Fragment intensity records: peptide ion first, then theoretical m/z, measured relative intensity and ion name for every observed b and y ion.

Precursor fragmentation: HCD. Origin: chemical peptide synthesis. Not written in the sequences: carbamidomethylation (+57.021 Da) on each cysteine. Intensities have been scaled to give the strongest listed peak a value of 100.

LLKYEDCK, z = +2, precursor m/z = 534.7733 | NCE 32
147.1128|9% (y1)
227.1754|14% (b2)
307.1435|81% (y2)
355.2704|3% (b3)
421.6893|50% (y6^2)
478.2313|21% (y7^2)
518.3337|7% (b4)
551.2130|21% (y4)
647.3763|3% (b5)
714.2763|100% (y5)
762.4033|13% (b6)
842.3713|85% (y6)
955.4553|16% (y7)

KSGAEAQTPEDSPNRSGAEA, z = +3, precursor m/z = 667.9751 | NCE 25
216.1343|2% (b2)
219.0975|16% (y2)
272.6399|1% (b6^2)
290.1347|3% (y3)
336.6692|11% (b7^2)
344.1928|3% (b4)
347.1561|2% (y4)
387.1931|23% (b8^2)
401.1961|44% (y8^2)
434.1881|4% (y5)
435.7194|3% (b9^2)
444.7121|12% (y9^2)
473.2354|7% (b5)
500.2407|9% (b10^2)
502.2256|3% (y10^2)
544.2725|8% (b6)
557.7542|18% (b11^2)
566.7469|2% (y11^2)
590.2892|5% (y6)
601.2702|35% (b12^2)
615.2733|98% (y12^2)
665.7971|15% (y13^2)
672.3311|40% (b7)
704.3322|5% (y7)
773.3788|100% (b8)
784.8686|11% (b15^2)
801.3849|60% (y8)
828.3846|5% (b16^2)
856.8953|12% (b17^2)
888.4170|21% (y9)
892.4139|61% (b18^2)
956.9352|37% (b19^2)
999.4742|9% (b10)
1003.4439|19% (y10)
1114.5011|8% (b11)
1132.4866|3% (y11)
1201.5331|8% (b12)
1229.5393|14% (y12)

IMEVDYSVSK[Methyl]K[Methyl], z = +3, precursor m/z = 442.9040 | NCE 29
161.1284|8% (y1)
245.1318|11% (b2)
245.1734|1% (y4^2)
288.6894|3% (y5^2)
303.2391|4% (y2)
370.2211|37% (y6^2)
374.1744|3% (b3)
390.2711|13% (y3)
427.7346|19% (y7^2)
477.2687|35% (y8^2)
489.3395|11% (y4)
541.7900|73% (y9^2)
576.3715|30% (y5)
607.3103|100% (y10^2)
739.4349|35% (y6)
854.4618|54% (y7)
953.5302|28% (y8)
1082.5729|8% (y9)

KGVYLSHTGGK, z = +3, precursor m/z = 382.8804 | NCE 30
147.1128|81% (y1)
186.1237|22% (b2)
204.1343|30% (y2)
250.1348|22% (y5^2)
261.1557|44% (y3)
285.1921|7% (b3)
293.6508|19% (y6^2)
350.1928|4% (y7^2)
362.2034|89% (y4)
393.2189|7% (b7^2)
431.7245|33% (y8^2)
448.2554|44% (b4)
481.2587|33% (y9^2)
499.2623|44% (y5)
500.7642|15% (b10^2)
509.7694|15% (y10^2)
561.3395|7% (b5)
586.2944|100% (y6)
648.3715|19% (b6)
699.3784|63% (y7)
862.4418|63% (y8)

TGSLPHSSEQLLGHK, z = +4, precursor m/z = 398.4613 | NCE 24
147.1128|6% (y1)
159.0764|23% (b2)
227.6423|10% (y4^2)
246.1084|7% (b3)
284.1717|10% (y2)
297.1557|1% (b6^2)
341.1932|57% (y3)
348.2136|2% (y6^2)
359.1925|4% (b4)
379.2000|4% (y10^3)
384.1878|3% (b8^2)
411.5509|35% (y11^3)
448.7090|14% (b9^2)
449.2456|7% (y12^3)
454.2773|75% (y4)
478.2563|12% (y13^3)
497.2634|48% (y14^3)
499.7669|10% (y9^2)
512.7383|18% (b10^2)
567.3613|29% (y5)
568.2964|17% (y10^2)
569.2804|3% (b11^2)
616.8228|100% (y11^2)
673.3647|10% (y12^2)
695.4199|4% (y6)
896.4108|10% (b9)
911.4945|2% (y8)
998.5266|9% (y9)
1024.4694|10% (b10)

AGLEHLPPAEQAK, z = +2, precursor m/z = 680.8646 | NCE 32
147.1128|5% (y1)
218.1499|6% (y2)
242.1499|4% (b3)
346.2085|3% (y3)
371.1925|2% (b4)
475.2511|2% (y4)
495.7720|4% (y9^2)
508.2514|28% (b5)
546.2882|2% (y5)
560.2933|1% (y10^2)
621.3355|38% (b6)
643.3409|9% (y6)
645.3461|1% (y12^2)
718.3882|2% (b7)
740.3937|100% (y7)
853.4778|12% (y8)
886.4781|2% (b9)
990.5367|5% (y9)
1015.5208|4% (b10)
1143.5793|2% (b11)
1214.6165|1% (b12)

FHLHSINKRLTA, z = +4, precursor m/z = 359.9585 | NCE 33
191.1026|20% (y2)
268.1424|23% (b4^2)
285.1346|100% (b2)
311.6584|8% (b5^2)
347.2051|8% (y9^3)
351.7165|20% (y6^2)
378.5491|14% (b9^3)
398.2187|35% (b3)
408.2585|8% (y7^2)
430.5861|17% (y11^3)
451.7745|18% (y8^2)
460.2878|39% (y4)
520.3040|27% (y9^2)
535.2776|6% (b4)
588.3828|44% (y5)
622.3096|8% (b5)
702.4257|91% (y6)
815.5098|17% (y7)
902.5418|26% (y8)

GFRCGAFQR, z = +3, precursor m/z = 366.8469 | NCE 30
175.1190|54% (y1)
205.0972|2% (b2)
225.6266|9% (y3^2)
261.1181|2% (b4^2)
289.6288|2% (b5^2)
303.1775|58% (y2)
361.1983|13% (b3)
447.7218|58% (y7^2)
450.2459|100% (y3)
521.2831|16% (y4)
649.2875|16% (b6)
738.3351|5% (y6)

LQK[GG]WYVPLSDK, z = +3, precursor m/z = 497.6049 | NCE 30
147.1128|3% (y1)
242.1499|8% (b2)
262.1397|4% (y2)
280.1579|33% (y5^2)
329.6921|1% (y6^2)
335.6872|1% (b4^2)
349.1718|22% (y3)
417.2189|4% (b5^2)
462.2558|11% (y4)
466.7531|1% (b6^2)
484.2878|4% (b3)
559.3086|100% (y5)
625.3324|2% (y9^2)
658.3770|7% (y6)
670.3671|4% (b4)
821.4404|3% (y7)
833.4304|16% (b5)
932.4988|3% (b6)

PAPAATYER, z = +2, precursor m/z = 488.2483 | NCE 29
169.0972|31% (b2)
175.1190|3% (y1)
337.1870|1% (b4)
404.2034|100% (y7^2)
439.7220|6% (y8^2)
467.2249|3% (y3)
568.2725|8% (y4)
639.3097|26% (y5)
710.3468|22% (y6)
807.3995|65% (y7)
878.4366|9% (y8)

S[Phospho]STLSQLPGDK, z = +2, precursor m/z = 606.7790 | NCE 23
147.1128|5% (y1)
255.0377|9% (b2)
319.1612|7% (y3)
356.0854|4% (b3)
416.2140|100% (y4)
469.1694|6% (b4)
529.2980|25% (y5)
657.3566|15% (y6)
684.2600|2% (b6)
744.3887|67% (y7)
797.3441|11% (b7)
857.4727|19% (y8)
958.5204|10% (y9)